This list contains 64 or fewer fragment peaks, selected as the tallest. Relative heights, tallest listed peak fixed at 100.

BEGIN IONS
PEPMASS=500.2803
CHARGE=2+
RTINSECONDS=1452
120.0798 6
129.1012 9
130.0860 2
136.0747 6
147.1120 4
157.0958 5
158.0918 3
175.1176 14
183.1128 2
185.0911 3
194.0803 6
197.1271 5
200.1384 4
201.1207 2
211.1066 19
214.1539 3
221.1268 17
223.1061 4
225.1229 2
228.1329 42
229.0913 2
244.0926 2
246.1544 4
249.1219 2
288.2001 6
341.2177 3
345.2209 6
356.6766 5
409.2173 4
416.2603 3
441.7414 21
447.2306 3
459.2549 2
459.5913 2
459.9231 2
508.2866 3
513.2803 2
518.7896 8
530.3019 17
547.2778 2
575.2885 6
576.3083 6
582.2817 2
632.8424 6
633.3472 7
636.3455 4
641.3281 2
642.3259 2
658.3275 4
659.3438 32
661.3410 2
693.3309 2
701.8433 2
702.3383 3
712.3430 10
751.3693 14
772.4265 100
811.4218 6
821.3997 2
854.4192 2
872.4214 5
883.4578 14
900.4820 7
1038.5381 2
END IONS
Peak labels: [(158.0918, "y(1)-17"), (175.1176, "y(1)"), (200.1384, "a(2)"), (211.1066, "b(2)-17"), (228.1329, "b(2)"), (244.0926, "internal EN"), (288.2001, "y(2)"), (341.2177, "b(3)"), (345.2209, "y(3)"), (416.2603, "y(4)"), (441.7414, "y(8)-18^2"), (513.2803, "y(5)-17"), (530.3019, "y(5)"), (641.3281, "y(6)-18"), (642.3259, "y(6)-17"), (659.3438, "y(6)"), (772.4265, "y(7)"), (883.4578, "y(8)-17"), (900.4820, "y(8)")]
Candidates, best first: {"VQLENAGLR": "secure"}
Calculated monoisotopic mass: 998.5509 Da | Precursor error: -4.8 ppm | Source protein: Liprin-alpha (syd-2, Q21049) | Position in protein: 59-67 | Taxon: Caenorhabditis elegans

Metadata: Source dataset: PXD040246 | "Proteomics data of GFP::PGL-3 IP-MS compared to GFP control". The biological source of the sample is Caenorhabditis elegans. The sample: material: embryos; treatment: heat stress (26 °C); extract: GFP-Trap immunoprecipitation. The peptides result from digestion with trypsin. The measurements used Orbitrap Exploris 480 as the mass spectrometer and HCD for fragmentation.